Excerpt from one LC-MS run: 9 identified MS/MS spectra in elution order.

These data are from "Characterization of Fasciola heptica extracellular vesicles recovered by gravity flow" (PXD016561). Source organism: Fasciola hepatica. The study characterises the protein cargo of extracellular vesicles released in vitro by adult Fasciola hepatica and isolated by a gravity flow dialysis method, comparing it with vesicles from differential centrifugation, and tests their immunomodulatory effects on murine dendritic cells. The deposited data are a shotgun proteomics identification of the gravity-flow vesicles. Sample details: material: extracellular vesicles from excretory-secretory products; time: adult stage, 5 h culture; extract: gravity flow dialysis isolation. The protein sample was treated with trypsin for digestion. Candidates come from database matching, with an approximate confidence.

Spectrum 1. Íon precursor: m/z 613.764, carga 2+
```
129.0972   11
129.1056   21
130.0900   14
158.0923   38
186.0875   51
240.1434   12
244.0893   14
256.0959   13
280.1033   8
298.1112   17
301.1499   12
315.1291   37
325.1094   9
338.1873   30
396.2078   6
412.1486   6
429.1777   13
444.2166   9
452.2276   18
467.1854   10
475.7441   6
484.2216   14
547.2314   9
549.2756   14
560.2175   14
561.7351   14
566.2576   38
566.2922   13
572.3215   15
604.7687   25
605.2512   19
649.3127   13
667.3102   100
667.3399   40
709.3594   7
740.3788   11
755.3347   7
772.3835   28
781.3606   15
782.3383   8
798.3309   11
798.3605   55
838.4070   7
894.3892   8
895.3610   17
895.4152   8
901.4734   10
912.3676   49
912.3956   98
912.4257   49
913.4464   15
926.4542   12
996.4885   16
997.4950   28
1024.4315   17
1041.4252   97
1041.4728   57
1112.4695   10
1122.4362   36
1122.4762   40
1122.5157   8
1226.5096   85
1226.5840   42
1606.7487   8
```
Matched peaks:
- 158.0923: a2
- 186.0875: b2
- 315.1291: b3
- 338.1873: y2
- 412.1486: b4-NH3
- 429.1777: b4
- 452.2276: y3
- 560.2175: b5
- 566.2576: y4
- 604.7687: prec-H2O 2+
- 605.2512: prec-NH3 2+
- 649.3127: y5-H2O
- 667.3102: y5
- 798.3605: y6
- 894.3892: y7-H2O
- 895.3610: y7-NH3
- 912.3956: y7
- 1024.4315: y8-NH3
- 1041.4252: y8
- 1112.4695: y9
Leading candidate: NAENMTNNYR
Confidence: near certain
Other contenders: none

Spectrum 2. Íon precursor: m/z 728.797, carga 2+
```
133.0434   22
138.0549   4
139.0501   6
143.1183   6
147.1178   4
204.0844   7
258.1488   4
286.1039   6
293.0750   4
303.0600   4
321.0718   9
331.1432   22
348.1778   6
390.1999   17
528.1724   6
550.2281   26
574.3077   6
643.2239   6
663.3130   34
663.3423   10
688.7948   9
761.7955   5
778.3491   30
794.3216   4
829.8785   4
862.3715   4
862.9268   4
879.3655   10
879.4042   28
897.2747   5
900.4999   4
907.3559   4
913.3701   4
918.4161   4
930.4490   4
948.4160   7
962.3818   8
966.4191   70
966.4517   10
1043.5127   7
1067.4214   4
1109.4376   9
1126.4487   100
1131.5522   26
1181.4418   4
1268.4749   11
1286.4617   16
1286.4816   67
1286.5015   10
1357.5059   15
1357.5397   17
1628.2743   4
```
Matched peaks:
- 133.0434: imm(C(cam))
- 143.1183: a2
- 258.1488: y2-H2O
- 331.1432: b3
- 390.1999: y3
- 550.2281: y4
- 663.3130: y5
- 778.3491: y6
- 862.3715: y7-NH3
- 879.3655: a8
- 907.3559: b8
- 948.4160: y8-H2O
- 966.4191: y8
- 1109.4376: y9-NH3
- 1126.4487: y9
- 1181.4418: b10
- 1268.4749: y10-H2O
- 1286.4816: y10
- 1357.5059: y11
Leading candidate: VAC[Carbamidomethyl]C[Carbamidomethyl]STDLC[Carbamidomethyl]NEK
Confidence: near certain
Other contenders: none

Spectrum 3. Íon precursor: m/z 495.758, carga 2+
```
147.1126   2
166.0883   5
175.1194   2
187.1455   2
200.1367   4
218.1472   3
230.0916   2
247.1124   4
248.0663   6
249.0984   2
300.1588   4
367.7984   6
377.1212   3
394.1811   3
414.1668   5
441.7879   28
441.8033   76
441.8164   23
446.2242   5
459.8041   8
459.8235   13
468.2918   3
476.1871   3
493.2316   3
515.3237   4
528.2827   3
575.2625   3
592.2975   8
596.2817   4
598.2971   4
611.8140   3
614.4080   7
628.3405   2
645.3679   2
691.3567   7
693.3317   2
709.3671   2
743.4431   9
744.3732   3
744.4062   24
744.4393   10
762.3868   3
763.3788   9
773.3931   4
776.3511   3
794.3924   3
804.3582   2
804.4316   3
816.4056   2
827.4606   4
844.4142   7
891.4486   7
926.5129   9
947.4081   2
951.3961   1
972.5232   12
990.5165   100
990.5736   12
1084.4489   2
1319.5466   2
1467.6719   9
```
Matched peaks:
- 147.1126: y1
- 218.1472: y2
- 247.1124: b2
- 394.1811: b3
- 446.2242: y7 2+
- 468.2918: y4
- 596.2817: b5-CH4SO
- 709.3671: b6-CH4SO
- 744.4062: y6
- 816.4056: a7
- 844.4142: b7
- 891.4486: y7
- 990.5165: prec
Leading candidate: VM[Oxidation]FEHLAK
Confidence: very likely
Other contenders: none

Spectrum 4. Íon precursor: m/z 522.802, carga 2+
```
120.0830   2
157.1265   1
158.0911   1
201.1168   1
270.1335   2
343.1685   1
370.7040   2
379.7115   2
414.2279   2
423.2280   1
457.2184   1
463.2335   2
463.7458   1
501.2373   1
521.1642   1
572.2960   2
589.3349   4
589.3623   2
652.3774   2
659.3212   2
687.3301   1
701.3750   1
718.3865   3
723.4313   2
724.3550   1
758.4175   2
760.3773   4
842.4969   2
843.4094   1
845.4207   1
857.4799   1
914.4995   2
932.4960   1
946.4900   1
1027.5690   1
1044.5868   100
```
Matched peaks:
- 120.0830: imm(F)
- 158.0911: y1-NH3
- 589.3349: y5
- 652.3774: b6
- 701.3750: y6-NH3
- 718.3865: y6
- 857.4799: y7-NH3
- 914.4995: y8-NH3
Leading candidate: LGREPVAFR
Confidence: very likely
Other contenders: none

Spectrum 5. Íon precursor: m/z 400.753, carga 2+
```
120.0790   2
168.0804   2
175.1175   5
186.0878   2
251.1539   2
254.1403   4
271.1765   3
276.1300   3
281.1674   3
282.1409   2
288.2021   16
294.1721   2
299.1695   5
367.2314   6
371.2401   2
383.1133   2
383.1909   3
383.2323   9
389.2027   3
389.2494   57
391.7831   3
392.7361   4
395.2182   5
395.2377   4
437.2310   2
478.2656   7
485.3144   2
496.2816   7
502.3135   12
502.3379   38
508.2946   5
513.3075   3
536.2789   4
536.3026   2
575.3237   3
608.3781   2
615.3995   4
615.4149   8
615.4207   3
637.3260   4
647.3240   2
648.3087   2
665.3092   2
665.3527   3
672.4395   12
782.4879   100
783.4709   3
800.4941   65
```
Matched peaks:
- 175.1175: y1
- 186.0878: b2
- 271.1765: a3
- 282.1409: b3-NH3
- 288.2021: y2
- 299.1695: b3
- 371.2401: y3-H2O
- 389.2494: y3
- 485.3144: y4-NH3
- 496.2816: b5-NH3
- 502.3379: y4
- 513.3075: b5
- 608.3781: b6-H2O
- 615.4207: y5
- 672.4395: y6
- 800.4941: prec
Leading candidate: QGILTLR
Confidence: near certain
Other contenders: none

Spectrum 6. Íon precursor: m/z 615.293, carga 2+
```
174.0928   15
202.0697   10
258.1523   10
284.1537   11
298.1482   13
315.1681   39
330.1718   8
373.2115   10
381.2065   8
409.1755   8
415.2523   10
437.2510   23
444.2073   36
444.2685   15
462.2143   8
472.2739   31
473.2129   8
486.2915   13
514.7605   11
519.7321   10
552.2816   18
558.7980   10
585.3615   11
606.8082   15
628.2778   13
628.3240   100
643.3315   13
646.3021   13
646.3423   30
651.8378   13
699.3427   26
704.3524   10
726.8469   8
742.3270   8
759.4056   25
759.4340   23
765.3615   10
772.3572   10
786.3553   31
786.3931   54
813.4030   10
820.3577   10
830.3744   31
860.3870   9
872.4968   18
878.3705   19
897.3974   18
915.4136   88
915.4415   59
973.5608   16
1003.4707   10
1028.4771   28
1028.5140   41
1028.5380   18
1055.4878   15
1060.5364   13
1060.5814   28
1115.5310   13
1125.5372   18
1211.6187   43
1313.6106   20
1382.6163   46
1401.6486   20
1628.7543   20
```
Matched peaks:
- 315.1681: b3
- 437.2510: y3
- 444.2073: b4
- 514.7605: y8 2+
- 552.2816: y4
- 699.3427: y5
- 786.3931: y6
- 897.3974: y7-H2O
- 915.4136: y7
- 1028.5140: y8
- 1055.4878: b9
- 1115.5310: y9
Leading candidate: NSLESFDYVR
Confidence: near certain
Other contenders: none

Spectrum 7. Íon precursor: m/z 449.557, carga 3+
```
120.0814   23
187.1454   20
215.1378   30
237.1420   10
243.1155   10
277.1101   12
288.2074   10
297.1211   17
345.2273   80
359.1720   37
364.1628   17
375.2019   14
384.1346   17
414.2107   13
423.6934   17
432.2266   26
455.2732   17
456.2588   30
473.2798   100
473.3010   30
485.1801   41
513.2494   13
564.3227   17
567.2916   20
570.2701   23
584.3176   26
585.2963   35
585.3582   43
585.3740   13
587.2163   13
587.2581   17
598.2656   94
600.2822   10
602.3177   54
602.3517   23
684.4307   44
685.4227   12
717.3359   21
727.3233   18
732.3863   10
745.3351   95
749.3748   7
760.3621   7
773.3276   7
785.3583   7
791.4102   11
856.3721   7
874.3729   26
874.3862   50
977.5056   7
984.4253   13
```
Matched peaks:
- 120.0814: imm(F)
- 237.1420: y4 2+
- 288.2074: y2
- 345.2273: y3
- 364.1628: b6-H2O 2+
- 375.2019: y6 2+
- 384.1346: int MHD
- 455.2732: y4-H2O
- 456.2588: y4-NH3
- 473.2798: y4
- 485.1801: b4
- 513.2494: int HDLF
- 570.2701: a5
- 584.3176: y5-H2O
- 585.2963: y5-NH3
- 598.2656: b5
- 602.3177: y5
- 717.3359: a6
- 727.3233: b6-H2O
- 745.3351: b6
- 856.3721: b7-H2O
- 874.3729: b7
- 977.5056: y8
- 984.4253: b8-H2O
Leading candidate: TMHDLFEQGLR
Confidence: near certain
Other contenders: none

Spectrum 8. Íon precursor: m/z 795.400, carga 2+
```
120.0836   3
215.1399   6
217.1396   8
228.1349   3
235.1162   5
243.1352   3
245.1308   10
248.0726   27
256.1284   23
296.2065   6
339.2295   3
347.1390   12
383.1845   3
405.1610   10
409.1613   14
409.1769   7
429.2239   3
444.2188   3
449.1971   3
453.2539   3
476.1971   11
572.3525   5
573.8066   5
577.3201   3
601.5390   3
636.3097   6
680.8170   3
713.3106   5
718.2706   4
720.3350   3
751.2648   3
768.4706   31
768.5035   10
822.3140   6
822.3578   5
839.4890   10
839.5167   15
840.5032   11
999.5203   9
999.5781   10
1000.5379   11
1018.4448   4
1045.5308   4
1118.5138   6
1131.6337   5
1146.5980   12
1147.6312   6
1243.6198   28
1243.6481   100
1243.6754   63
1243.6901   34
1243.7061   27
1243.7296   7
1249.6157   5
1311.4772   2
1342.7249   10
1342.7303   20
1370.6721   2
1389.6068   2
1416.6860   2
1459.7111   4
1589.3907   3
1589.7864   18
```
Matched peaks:
- 120.0836: imm(F)
- 248.0726: b2
- 347.1390: b3
- 405.1610: int PFC[Carbamidomethyl]
- 476.1971: int PFC[Carbamidomethyl]A
- 572.3525: y5
- 573.8066: y10 2+
- 768.4706: y7
- 822.3140: b7
- 839.5167: y8
- 1018.4448: b9
- 1146.5980: y10
- 1243.6481: y11
- 1342.7303: y12
- 1589.7864: prec
Leading candidate: SC[Carbamidomethyl]VPFC[Carbamidomethyl]APVNAVIR
Confidence: very likely
Other contenders: none

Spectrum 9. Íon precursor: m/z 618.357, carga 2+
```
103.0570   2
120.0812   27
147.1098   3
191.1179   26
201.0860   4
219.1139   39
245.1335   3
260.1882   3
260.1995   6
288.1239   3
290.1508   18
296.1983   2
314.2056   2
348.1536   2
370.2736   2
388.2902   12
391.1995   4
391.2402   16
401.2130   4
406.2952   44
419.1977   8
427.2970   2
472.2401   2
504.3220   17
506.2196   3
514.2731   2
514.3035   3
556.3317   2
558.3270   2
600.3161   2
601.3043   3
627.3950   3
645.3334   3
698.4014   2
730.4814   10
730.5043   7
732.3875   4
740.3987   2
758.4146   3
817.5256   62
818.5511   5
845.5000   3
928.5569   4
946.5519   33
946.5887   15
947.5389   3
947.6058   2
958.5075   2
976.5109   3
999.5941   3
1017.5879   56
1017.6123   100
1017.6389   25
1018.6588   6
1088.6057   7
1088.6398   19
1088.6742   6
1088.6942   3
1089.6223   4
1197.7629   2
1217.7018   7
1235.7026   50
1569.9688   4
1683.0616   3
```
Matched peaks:
- 120.0812: imm(F)
- 191.1179: a2
- 201.0860: int AE
- 219.1139: b2
- 245.1335: int LM
- 260.1995: y2
- 290.1508: b3
- 296.1983: int SLL-H2O
- 314.2056: int SLL
- 391.1995: a4
- 391.2402: y3
- 419.1977: b4
- 504.3220: y4
- 506.2196: b5
- 601.3043: b6-H2O
- 730.4814: y6
- 732.3875: b7
- 817.5256: y7
- 928.5569: y8-H2O
- 946.5519: y8
- 958.5075: b9-H2O
- 976.5109: b9
- 999.5941: y9-H2O
- 1017.6123: y9
- 1088.6398: y10
- 1089.6223: b10
- 1235.7026: prec
Leading candidate: FAAESLLLMLK
Confidence: near certain
Other contenders: none